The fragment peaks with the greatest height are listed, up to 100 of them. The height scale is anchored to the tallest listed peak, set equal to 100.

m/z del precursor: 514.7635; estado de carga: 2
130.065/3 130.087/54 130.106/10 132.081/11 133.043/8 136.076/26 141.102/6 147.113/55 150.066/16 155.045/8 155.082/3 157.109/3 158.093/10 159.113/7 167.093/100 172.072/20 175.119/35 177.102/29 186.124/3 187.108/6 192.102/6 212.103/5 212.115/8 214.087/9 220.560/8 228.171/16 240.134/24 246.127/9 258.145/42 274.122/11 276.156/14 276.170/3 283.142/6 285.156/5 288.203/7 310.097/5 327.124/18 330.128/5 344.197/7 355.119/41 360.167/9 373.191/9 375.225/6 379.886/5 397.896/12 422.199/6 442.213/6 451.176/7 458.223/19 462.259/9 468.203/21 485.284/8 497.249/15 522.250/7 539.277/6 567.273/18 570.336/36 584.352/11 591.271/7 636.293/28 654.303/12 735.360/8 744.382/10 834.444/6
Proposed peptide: [Carbamidomethyl]-HC[Carbamidomethyl]LVSVEK - 80% or H[Carbamidomethyl]C[Carbamidomethyl]LVSVEK - 10%
Same sequence; the site is what is uncertain.
Protein: Vitamin K-dependent protein S (PROS1, A0A3Q2HAN3) | Residues: 711-718
Assignments for the leading candidate: [(147.11, "y1"), (276.16, "y2"), (375.23, "y3"), (462.26, "y4"), (834.44, "y7"), (355.12, "b2"), (468.20, "b3"), (567.27, "b4"), (654.30, "b5"), (130.09, "y1-NH3"), (258.15, "y2-H2O"), (636.29, "b5-H2O"), (735.36, "b6-H2O"), (167.09, "a1"), (327.12, "a2"), (539.28, "a4"), (159.11, "int. VS-CO"), (187.11, "int. VS"), (246.13, "int. C[Carbamidomethyl]L-CO"), (274.12, "int. C[Carbamidomethyl]L"), (373.19, "int. C[Carbamidomethyl]LV"), (133.04, "imm(C(cam))")]

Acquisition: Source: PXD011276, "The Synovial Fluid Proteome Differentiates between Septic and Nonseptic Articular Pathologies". This one is from Equus caballus. Experimental condition: material: synovial fluid; health: osteoarthritis; extract: ProteoMiner low-abundance protein enrichment, on-bead tryptic digest. Proteolysis was carried out with trypsin. MS/MS acquired on Q Exactive.